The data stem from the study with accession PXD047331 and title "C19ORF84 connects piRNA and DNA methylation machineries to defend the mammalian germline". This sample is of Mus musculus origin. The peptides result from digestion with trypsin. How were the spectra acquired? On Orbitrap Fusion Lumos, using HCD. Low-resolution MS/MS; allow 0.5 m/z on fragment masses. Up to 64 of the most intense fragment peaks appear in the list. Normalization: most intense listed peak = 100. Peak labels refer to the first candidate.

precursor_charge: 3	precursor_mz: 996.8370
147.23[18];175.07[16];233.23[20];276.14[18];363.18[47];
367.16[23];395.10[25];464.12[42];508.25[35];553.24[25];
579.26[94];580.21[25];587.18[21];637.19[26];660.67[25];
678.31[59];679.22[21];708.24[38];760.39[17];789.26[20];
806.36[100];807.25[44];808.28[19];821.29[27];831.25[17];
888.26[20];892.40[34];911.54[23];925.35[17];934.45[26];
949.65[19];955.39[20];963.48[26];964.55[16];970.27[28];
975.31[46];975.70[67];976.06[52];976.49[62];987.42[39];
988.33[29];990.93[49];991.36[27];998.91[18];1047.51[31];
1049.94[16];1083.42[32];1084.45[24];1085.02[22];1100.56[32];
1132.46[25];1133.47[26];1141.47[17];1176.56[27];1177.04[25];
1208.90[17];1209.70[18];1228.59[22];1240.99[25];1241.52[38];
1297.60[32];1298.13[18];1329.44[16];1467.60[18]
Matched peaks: 147.23 = y1 +K | 553.24 = y5 | 1132.46 = y10 | 1085.02 = y19++ | 1141.47 = y20++ +L | 1176.56 = y21++ +A | 1241.52 = y22++ +E | 1297.60 = y23++ +L | 949.65 = y25+++ +DH | 395.10 = b4 | 508.25 = b5 +L | 637.19 = b6 +E | 708.24 = b7 +A | 821.29 = b8 +L | 963.48 = b10 +AA | 660.67 = b13++ +IED | 1467.60 = b14 +F | 1209.70 = b22-H2O++ | 367.16 = a4 | 892.40 = b9 or y15++ | 990.93 = precursor-H2O+++ | 964.55 = b10 iso1
Proposed sequence: AADHLEALAAIEDFFLEHETLVTSM[+15.9949]AK
Estimated probability: 0.90
PTMs: oxidation on M25 | Chemical formula: C133H206N32O44S | Monoisotopic mass: 2987.4586 Da | Matched intensity: 30% | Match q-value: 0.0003 | Protein match: Translation initiation factor eIF2B subunit epsilon (Eif2b5, Q8CHW4) | Position in protein: 635-661 | Organism: Mus musculus | Precursor neutral mass: 2987.489 Da | Stretches of unproven order: D3-H4, I11-D13, F15-E17, H18-V22, T23-A26